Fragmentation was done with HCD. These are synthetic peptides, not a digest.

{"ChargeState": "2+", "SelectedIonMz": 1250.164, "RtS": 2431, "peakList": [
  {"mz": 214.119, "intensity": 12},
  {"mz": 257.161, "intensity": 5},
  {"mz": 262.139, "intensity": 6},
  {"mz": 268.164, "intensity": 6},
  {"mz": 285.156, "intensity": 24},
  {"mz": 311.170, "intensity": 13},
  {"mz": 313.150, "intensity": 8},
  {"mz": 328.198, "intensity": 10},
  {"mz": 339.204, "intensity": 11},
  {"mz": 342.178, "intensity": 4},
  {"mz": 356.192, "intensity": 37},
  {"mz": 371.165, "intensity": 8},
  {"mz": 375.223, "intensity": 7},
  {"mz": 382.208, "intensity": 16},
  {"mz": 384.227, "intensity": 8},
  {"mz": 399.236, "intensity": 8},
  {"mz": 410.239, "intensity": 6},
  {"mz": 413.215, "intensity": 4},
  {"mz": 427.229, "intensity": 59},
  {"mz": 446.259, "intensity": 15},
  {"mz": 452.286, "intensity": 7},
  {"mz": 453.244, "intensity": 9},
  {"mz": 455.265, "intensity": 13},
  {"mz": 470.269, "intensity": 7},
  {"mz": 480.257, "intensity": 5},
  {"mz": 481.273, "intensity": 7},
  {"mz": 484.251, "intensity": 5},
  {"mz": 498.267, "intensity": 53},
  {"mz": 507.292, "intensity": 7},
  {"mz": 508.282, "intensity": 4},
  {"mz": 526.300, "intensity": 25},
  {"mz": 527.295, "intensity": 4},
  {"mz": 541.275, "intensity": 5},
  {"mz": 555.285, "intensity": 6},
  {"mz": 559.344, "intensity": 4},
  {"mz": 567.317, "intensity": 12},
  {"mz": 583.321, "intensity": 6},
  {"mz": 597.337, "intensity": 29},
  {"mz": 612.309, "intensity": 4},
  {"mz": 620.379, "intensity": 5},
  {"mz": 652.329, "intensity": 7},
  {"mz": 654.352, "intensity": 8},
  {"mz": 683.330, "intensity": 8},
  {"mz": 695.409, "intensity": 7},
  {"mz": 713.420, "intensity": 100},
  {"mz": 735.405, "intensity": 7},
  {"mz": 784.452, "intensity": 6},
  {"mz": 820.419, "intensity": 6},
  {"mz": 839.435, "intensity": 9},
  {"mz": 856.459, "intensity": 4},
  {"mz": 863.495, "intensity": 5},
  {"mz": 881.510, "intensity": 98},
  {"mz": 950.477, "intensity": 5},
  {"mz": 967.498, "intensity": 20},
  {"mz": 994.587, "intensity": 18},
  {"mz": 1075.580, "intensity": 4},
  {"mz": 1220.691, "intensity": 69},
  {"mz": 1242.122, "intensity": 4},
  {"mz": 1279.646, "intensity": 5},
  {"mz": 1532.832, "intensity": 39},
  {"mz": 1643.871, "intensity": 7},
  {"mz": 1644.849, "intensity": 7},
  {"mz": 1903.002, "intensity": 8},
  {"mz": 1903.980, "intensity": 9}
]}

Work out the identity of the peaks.
262.139: y2 +DK
375.223: y3 +L
446.259: y4 +A
559.344: y5 +L
713.420: y7 +PG
784.452: y8 +A
881.510: y9 +P
994.587: y10 +L
1220.691: y12 +PE
1532.832: y15 +PSQ
1903.002: y19
214.119: b3 +AAA
285.156: b4 +A
356.192: b5 +A
427.229: b6 +A
498.267: b7 +A
597.337: b8 +V
654.352: b9 +G
839.435: b11 +GQ
967.498: b12 +Q
1279.646: b15 +PSQ
695.409: y7-H2O
863.495: y9-H2O
1643.871: y16-NH3
480.257: b7-H2O
950.477: b12-NH3
257.161: a4
328.198: a5
399.236: a6
470.269: a7
268.164: int(PGL)
313.150: int(QPS)
339.204: int(APGL)
342.178: int(VGGQ)
371.165: int(GGQQ)
452.286: int(PGLAL)
507.292: int(PAPGLA)
567.317: int(PGLALD)
652.329: int(PSQPEL)

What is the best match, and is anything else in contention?
AAAAAAAVGGQQPSQPELPAPGLALDK 99%